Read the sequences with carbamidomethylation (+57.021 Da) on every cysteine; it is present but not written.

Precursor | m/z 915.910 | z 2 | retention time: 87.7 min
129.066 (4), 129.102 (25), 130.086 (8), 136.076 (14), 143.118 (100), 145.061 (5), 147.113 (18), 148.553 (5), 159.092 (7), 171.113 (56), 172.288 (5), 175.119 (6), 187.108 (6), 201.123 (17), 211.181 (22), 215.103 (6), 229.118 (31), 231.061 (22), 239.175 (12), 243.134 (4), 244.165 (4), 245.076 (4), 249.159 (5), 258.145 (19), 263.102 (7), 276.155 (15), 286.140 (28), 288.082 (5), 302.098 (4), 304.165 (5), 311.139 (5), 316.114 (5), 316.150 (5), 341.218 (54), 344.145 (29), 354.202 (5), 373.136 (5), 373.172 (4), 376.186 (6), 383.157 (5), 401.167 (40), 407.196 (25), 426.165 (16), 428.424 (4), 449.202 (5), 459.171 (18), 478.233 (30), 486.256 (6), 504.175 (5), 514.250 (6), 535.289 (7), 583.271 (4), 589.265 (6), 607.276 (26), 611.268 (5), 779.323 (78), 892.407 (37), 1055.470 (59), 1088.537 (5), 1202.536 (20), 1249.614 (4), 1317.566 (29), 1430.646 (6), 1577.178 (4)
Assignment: GIDDLDFYIGDEAMEK - 0.99
Monoisotopic mass: 1829.8029 Da
Matched intensity: 81%
Stretches of unproven order: G1-I2, G10-D11
Matched peaks: 129.10 [y1-H2O], 130.09 [y1-NH3], 136.08 [Imm-Y], 143.12 [a2], 147.11 [y1], 171.11 [b2], 201.12 [internal ID-CO], 229.12 [internal ID], 231.06 [internal DD], 245.08 [internal DE], 258.15 [a3], 263.10 [internal DF], 276.16 [y2], 286.14 [b3], 302.10 [internal GDE], 311.14 [internal FY], 316.11 [internal DEA], 344.15 [internal IDD], 373.14 [internal GDEA], 373.17 [a4], 376.19 [internal LDF], 383.16 [b4-H2O], 401.17 [b4], 407.20 [y3], 426.17 [internal DFY], 449.20 [internal YIGD], 459.17 [internal DDLD], 478.23 [y4], 486.26 [a5], 514.25 [b5], 589.27 [y5-H2O], 607.28 [y5], 611.27 [b6-H2O], 779.32 [y7], 892.41 [y8], 1055.47 [y9], 1202.54 [y10], 1317.57 [y11], 1430.65 [y12]

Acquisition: Enzyme: trypsin. The mass spectrometer used for acquisition was Q Exactive.